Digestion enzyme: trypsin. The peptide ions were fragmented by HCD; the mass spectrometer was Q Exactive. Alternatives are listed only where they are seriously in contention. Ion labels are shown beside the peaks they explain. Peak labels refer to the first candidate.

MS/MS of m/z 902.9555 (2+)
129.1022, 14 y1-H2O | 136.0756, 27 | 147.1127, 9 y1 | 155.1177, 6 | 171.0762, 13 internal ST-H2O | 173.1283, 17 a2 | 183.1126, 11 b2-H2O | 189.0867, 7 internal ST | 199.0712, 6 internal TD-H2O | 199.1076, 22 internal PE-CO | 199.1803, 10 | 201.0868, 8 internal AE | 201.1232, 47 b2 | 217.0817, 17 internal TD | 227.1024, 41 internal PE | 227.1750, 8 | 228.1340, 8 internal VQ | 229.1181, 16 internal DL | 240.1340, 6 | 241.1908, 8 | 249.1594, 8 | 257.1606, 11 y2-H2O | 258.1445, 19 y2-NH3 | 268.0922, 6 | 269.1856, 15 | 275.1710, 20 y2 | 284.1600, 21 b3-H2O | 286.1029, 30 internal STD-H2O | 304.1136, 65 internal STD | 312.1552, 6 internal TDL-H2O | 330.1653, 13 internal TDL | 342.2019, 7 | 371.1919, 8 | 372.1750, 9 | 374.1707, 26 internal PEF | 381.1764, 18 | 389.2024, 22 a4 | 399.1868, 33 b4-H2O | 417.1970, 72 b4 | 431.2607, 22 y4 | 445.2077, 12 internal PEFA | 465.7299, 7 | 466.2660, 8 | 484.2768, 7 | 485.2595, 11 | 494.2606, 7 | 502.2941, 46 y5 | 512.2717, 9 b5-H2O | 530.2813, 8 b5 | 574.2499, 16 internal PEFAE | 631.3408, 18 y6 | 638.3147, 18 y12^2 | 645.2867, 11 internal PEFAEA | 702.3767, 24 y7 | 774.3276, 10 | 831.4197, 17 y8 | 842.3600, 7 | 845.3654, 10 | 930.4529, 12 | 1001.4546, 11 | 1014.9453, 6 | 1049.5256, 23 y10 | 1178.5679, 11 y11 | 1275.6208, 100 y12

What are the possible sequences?
- LSTDLPEFAEAEAGVQK [almost certain, 99%]